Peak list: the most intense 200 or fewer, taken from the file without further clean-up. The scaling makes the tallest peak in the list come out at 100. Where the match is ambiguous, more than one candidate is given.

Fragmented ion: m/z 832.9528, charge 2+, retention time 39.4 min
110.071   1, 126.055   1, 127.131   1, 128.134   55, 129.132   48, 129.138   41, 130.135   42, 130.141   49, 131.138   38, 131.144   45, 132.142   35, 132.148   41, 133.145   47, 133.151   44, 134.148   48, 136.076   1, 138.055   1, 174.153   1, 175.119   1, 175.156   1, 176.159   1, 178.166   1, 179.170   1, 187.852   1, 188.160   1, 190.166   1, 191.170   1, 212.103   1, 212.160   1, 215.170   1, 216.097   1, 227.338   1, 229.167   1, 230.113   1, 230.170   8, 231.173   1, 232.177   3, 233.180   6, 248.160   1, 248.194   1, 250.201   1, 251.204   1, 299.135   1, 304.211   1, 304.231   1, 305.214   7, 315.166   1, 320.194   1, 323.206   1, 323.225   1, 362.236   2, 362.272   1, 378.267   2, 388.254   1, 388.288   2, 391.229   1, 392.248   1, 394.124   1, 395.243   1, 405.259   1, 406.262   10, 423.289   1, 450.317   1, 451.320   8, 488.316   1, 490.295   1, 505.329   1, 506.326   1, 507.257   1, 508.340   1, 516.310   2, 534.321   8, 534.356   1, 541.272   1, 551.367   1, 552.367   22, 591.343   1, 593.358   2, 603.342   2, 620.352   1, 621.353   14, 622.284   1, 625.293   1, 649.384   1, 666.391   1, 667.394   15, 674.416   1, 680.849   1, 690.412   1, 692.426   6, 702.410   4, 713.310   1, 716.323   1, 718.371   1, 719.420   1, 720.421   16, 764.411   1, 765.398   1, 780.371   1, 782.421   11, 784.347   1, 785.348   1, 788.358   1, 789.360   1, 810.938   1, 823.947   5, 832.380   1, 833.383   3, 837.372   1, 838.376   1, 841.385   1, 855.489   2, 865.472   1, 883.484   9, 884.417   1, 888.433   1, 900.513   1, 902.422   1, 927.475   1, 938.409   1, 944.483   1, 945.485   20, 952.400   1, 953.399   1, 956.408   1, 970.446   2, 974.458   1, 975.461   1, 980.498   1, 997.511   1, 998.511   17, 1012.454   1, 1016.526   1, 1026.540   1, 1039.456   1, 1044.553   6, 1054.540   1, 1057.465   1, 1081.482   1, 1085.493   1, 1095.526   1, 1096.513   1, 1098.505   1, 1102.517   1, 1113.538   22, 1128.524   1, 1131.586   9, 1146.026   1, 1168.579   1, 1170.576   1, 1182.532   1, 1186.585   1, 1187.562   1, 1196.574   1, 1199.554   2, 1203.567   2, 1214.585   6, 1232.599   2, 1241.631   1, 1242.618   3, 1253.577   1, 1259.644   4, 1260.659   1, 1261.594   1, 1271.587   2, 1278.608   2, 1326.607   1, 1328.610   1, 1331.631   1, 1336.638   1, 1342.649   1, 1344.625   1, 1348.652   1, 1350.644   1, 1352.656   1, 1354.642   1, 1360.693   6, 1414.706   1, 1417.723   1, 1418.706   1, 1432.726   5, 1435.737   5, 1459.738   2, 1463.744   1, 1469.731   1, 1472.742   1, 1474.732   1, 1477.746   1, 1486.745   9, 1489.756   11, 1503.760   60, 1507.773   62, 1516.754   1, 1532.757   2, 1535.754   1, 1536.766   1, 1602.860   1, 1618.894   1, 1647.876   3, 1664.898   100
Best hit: [TMTpro]-TQSVYDDTK[TMTpro]
Reliability: 99%
Alternative assignments: none
Mods: a TMTpro tag on the N-terminus and a TMTpro tag on K9
Formula: C60[13C]14H119N13[15N]4O25
Precursor mass error: -0.2 ppm
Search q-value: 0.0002
Order not shown by the fragments: none
Peak labels:
- tag reporter, 127.131
- tag reporter, 128.134
- tag reporter, 129.132
- tag reporter, 129.138
- tag reporter, 130.135
- tag reporter, 130.141
- tag reporter, 131.138
- tag reporter, 131.144
- tag reporter, 132.142
- tag reporter, 132.148
- tag reporter, 133.145
- tag reporter, 133.151
- tag reporter, 134.148
- immonium Y, 136.076
- tag ion, 305.214
- int(QSV), 315.166
- a1, 378.267
- int(YDD), 394.124
- b1, 406.262
- y1, 451.320
- a2, 506.326
- b2-H2O, 516.310
- b2, 534.321
- y2-H2O, 534.356
- y2, 552.367
- a3, 593.358
- b3-H2O, 603.342
- b3, 621.353
- y3-H2O, 649.384
- y3, 667.394
- a4, 692.426
- b4-H2O, 702.410
- b4, 720.421
- y4-H2O, 764.411
- y4-NH3, 765.398
- y4, 782.421
- precursor-H2O++, 823.947
- a5, 855.489
- b5-H2O, 865.472
- b5, 883.484
- y5-H2O, 927.475
- y5, 945.485
- b6-H2O, 980.498
- b6, 998.511
- y6-H2O, 1026.540
- y6, 1044.553
- b7-H2O, 1095.526
- b7-NH3, 1096.513
- b7, 1113.538
- y7, 1131.586
- a8, 1186.585
- b8-H2O, 1196.574
- b8, 1214.585
- y8-H2O, 1241.631
- y8-NH3, 1242.618
- y8, 1259.644
- precursor, 1664.898

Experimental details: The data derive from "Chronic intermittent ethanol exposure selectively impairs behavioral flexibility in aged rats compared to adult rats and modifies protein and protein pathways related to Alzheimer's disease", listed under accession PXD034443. The sample comes from Rattus norvegicus. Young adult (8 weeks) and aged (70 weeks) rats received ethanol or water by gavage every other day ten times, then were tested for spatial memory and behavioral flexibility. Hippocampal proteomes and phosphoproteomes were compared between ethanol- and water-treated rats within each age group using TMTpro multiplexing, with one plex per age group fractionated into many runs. Sample conditions: material: hippocampus; time: aged (70 weeks old at start); tmt mix: ethanol gavage and water gavage rats; fraction: 22. Digestion of the proteins employed trypsin. Acquisition was done on Q Exactive HF.